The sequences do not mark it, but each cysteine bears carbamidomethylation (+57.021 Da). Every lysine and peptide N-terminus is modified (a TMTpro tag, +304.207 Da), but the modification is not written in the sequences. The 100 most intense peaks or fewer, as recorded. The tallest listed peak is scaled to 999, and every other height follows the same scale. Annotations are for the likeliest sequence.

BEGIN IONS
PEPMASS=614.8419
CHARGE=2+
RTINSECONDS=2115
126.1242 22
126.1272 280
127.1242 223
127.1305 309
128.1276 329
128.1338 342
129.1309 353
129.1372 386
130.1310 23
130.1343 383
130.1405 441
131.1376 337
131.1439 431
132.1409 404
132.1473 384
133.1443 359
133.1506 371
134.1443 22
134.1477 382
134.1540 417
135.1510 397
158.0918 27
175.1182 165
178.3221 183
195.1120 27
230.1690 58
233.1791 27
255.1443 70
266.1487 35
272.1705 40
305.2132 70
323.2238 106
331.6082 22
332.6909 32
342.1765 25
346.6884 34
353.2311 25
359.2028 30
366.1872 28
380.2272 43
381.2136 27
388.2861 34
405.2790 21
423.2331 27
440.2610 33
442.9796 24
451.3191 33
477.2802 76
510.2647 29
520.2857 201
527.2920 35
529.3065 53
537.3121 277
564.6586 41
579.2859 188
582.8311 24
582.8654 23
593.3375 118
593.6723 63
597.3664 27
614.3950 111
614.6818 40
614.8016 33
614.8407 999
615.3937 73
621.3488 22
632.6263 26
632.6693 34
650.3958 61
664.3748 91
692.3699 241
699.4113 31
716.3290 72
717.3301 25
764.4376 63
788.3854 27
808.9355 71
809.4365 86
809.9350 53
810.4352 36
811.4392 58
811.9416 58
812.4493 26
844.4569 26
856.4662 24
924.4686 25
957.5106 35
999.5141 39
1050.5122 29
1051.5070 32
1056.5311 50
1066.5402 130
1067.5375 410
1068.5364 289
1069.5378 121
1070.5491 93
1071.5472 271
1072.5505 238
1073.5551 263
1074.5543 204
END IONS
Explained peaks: y_1 +R 175.1182, y_2 +P 272.1705, y_4 +PA 440.2610, y_5 +P 537.3121, y_6 +I 650.3958, y_7 +N 764.4376, b_2 +CN 579.2859, b_3 +I 692.3699, b_6 +PPA 957.5106, y_1-NH3 158.0918, y_2-NH3 255.1443, y_4-NH3 423.2331, y_5-NH3 520.2857, a_3 664.3748, precursor^2 614.8407, internal PPA 266.1487, tag ion 305.2132, reporter ion 126.1242, reporter ion 126.1272, reporter ion 127.1242, reporter ion 127.1305, reporter ion 128.1276, reporter ion 128.1338, reporter ion 129.1309, reporter ion 129.1372, reporter ion 130.1310, reporter ion 130.1343, reporter ion 130.1405, reporter ion 131.1376, reporter ion 131.1439, reporter ion 132.1409, reporter ion 132.1473, reporter ion 133.1443, reporter ion 133.1506, reporter ion 134.1443, reporter ion 134.1477, reporter ion 134.1540, reporter ion 135.1510
Assignment: CNIPPAPR
Reliability: 99%
Share of listed intensity explained: 68% | Bonds covered: 6 of 7 | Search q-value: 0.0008

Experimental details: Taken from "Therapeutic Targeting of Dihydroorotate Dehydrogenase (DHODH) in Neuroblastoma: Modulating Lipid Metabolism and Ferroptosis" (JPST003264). In terms of species, the sample is from Homo sapiens. Conditions of this sample: strain: SK-N-BE(2)C; material: cells; medium: DMEM with 10% fetal bovine serum; mixed conditions: Regorafenib vs DMSO vehicle, DHODH shRNA knockdown vs LacZ control; fraction: fraction 7. Proteins were cut into peptides with trypsin. How were the spectra acquired? On Orbitrap Fusion Lumos, using HCD.